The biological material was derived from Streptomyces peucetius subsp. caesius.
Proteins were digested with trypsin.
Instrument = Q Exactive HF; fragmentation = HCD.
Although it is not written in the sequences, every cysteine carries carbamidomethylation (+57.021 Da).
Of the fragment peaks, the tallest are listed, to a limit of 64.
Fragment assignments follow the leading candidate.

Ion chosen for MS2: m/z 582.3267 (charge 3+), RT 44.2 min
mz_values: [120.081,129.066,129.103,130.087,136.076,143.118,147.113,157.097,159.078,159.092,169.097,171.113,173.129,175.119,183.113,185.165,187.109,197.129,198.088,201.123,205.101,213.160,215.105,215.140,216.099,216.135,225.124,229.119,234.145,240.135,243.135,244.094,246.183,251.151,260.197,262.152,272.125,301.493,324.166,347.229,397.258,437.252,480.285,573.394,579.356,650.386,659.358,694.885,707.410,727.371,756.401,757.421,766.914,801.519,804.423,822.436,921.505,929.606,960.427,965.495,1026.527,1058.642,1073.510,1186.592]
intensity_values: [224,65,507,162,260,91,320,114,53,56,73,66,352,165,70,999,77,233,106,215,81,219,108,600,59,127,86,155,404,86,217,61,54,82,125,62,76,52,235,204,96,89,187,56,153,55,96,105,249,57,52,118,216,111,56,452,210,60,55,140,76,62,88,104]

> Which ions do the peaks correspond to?
147.113 is y1, 234.145 is y2, 347.229 is y3, 573.394 is y5, 801.519 is y7, 929.606 is y8, 1058.642 is y9, 659.358 is y12++, 694.885 is y13++, 766.914 is y15++, 213.160 is b2, 129.103 is y1-H2O, 130.087 is y1-NH3, 216.135 is y2-H2O, 185.165 is a2, 198.088 is internal-GSA-H2O, 216.099 is internal-GSA

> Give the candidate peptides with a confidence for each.
VIGSAGSDEKVELLLSK, probability 0.90

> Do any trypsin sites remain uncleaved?
It contains 1, located after K10.

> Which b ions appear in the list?
b2.

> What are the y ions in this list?
y1, y2, y3, y5, y7, y8, y9, y12, y13 and y15.

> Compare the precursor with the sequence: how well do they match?
Theory gives m/z 582.3279; the error is then -2.0 ppm.